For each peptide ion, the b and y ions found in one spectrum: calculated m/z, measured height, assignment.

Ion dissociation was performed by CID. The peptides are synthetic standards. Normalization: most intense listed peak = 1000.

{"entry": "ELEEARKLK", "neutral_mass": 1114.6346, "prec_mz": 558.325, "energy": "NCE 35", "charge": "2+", "mz_array": [243.134, 260.197, 308.219, 364.682, 372.177, 388.292, 428.730, 437.261, 485.272, 493.803, 501.219, 544.393, 615.430, 728.357, 744.473, 856.452, 873.515, 969.536, 986.599], "intensity_array": [140, 80, 20, 30, 80, 30, 220, 750, 560, 1000, 40, 910, 120, 80, 130, 200, 90, 290, 20], "annotation": ["b2+", "y2+", "y5++", "b6++", "b3+", "y3+", "b7++", "y7++", "b8++", "y8++", "b4+", "y4+", "y5+", "b6+", "y6+", "b7+", "y7+", "b8+", "y8+"]}

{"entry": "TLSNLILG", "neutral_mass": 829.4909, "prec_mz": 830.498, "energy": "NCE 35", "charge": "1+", "mz_array": [415.292, 416.214, 529.334, 616.366, 642.382, 755.466], "intensity_array": [10, 20, 260, 40, 1000, 730], "annotation": ["y4+", "b4+", "y5+", "y6+", "b6+", "b7+"]}

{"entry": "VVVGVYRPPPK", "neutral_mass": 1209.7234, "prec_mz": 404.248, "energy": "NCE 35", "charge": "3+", "mz_array": [171.113, 199.144, 457.266, 506.801, 556.335], "intensity_array": [90, 90, 60, 1000, 40], "annotation": ["y3++", "b2+", "y8++", "y9++", "y10++"]}

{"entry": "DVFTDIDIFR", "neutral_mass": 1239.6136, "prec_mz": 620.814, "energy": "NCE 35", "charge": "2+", "mz_array": [215.103, 322.187, 362.171, 435.271, 463.219, 513.766, 550.298, 578.246, 663.382, 691.330, 778.409, 806.357, 879.457, 919.441, 1026.526, 1066.509], "intensity_array": [130, 170, 120, 90, 120, 1000, 280, 100, 210, 150, 330, 50, 470, 120, 570, 40], "annotation": ["b2+", "y2+", "b3+", "y3+", "b4+", "y8++", "y4+", "b5+", "y5+", "b6+", "y6+", "b7+", "y7+", "b8+", "y8+", "b9+"]}

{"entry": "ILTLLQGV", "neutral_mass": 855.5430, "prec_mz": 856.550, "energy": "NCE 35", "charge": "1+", "mz_array": [303.166, 328.223, 416.250, 441.307, 529.334, 554.391, 630.382, 682.450, 739.471], "intensity_array": [60, 120, 120, 380, 90, 640, 210, 1000, 470], "annotation": ["y3+", "b3+", "y4+", "b4+", "y5+", "b5+", "y6+", "b6+", "b7+"]}

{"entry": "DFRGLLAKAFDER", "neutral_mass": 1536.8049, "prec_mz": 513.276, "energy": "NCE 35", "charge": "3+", "mz_array": [175.119, 304.162, 351.700, 383.198, 419.188, 451.266, 475.259, 476.225, 486.785, 531.801, 560.319, 566.257, 589.309, 617.833, 637.294, 638.362, 682.354, 702.393, 711.896, 765.389, 773.430, 836.426, 901.525], "intensity_array": [40, 490, 10, 40, 80, 20, 630, 20, 90, 20, 140, 70, 30, 1000, 150, 70, 20, 70, 40, 30, 160, 10, 20], "annotation": ["y1+", "y2+", "b6++", "y6++", "y3+", "b8++", "y8++", "b4+", "b9++", "y9++", "b10++", "y4+", "b5+", "b11++", "y5+", "y11++", "b12++", "b6+", "y12++", "y6+", "b7+", "y7+", "b8+"]}

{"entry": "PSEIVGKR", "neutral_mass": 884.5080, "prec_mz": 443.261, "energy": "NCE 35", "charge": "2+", "mz_array": [175.119, 185.092, 230.156, 286.698, 303.214, 314.135, 351.219, 356.205, 360.235, 394.735, 427.219, 459.304, 526.287, 572.388, 583.309, 701.430, 711.404, 788.462], "intensity_array": [310, 270, 10, 40, 70, 420, 170, 20, 750, 580, 490, 1000, 270, 730, 40, 750, 120, 480], "annotation": ["y1+", "b2+", "y4++", "y5++", "y2+", "b3+", "y6++", "b7++", "y3+", "y7++", "b4+", "y4+", "b5+", "y5+", "b6+", "y6+", "b7+", "y7+"]}

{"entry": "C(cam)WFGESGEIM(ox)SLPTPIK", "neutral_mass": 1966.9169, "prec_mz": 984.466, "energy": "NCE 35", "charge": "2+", "mz_array": [347.117, 357.250, 458.297, 494.186, 508.296, 551.207, 555.350, 572.818, 601.328, 644.844, 668.434, 680.250, 709.366, 737.877, 755.466, 767.282, 811.411, 824.303, 902.502, 904.450, 953.346, 1015.586, 1066.430, 1144.628, 1201.650, 1213.465, 1288.682, 1300.497, 1413.581, 1417.724, 1474.746, 1611.682, 1621.814, 1708.734, 1821.819], "intensity_array": [67, 244, 67, 178, 22, 44, 756, 67, 22, 67, 133, 133, 44, 89, 244, 111, 89, 111, 333, 67, 1000, 222, 178, 89, 244, 156, 356, 67, 578, 89, 289, 200, 222, 44, 89], "annotation": ["b2+", "y3+", "y4+", "b3+", "y9++", "b4+", "y5+", "y10++", "y11++", "y12++", "y6+", "b5+", "y13++", "y14++", "y7+", "b6+", "y15++", "b7+", "y8+", "y16++", "b8+", "y9+", "b9+", "y10+", "y11+", "b10+", "y12+", "b11+", "b12+", "y13+", "y14+", "b14+", "y15+", "b15+", "b16+"]}

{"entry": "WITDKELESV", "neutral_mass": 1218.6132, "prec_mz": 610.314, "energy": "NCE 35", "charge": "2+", "mz_array": [205.118, 300.171, 334.161, 401.218, 447.245, 508.258, 516.245, 551.774, 576.288, 644.340, 704.383, 773.383, 819.409, 886.467, 920.457, 1015.509, 1033.541, 1102.542], "intensity_array": [150, 230, 40, 50, 20, 50, 30, 230, 20, 30, 30, 30, 90, 140, 1000, 410, 30, 50], "annotation": ["y2+", "b2+", "y3+", "b3+", "y4+", "b8++", "b4+", "b9++", "y5+", "b5+", "y6+", "b6+", "y7+", "b7+", "y8+", "b8+", "y9+", "b9+"]}

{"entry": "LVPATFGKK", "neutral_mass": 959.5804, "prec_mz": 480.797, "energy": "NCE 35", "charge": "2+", "mz_array": [213.160, 374.721, 424.255, 580.345, 651.382, 748.435], "intensity_array": [130, 1000, 20, 30, 20, 550], "annotation": ["b2+", "y7++", "y8++", "y5+", "y6+", "y7+"]}

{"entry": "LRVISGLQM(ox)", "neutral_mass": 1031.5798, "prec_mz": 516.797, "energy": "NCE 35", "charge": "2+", "mz_array": [166.053, 241.676, 270.192, 294.112, 369.261, 370.245, 407.196, 434.274, 460.255, 464.217, 482.345, 551.249, 569.377, 626.398, 664.333, 739.482, 763.402, 867.541], "intensity_array": [180, 20, 90, 250, 80, 50, 70, 50, 40, 230, 740, 590, 300, 110, 110, 880, 140, 1000], "annotation": ["y1+", "b4++", "b2+", "y2+", "b3+", "b7++", "y3+", "b8++", "y8++", "y4+", "b4+", "y5+", "b5+", "b6+", "y6+", "b7+", "y7+", "b8+"]}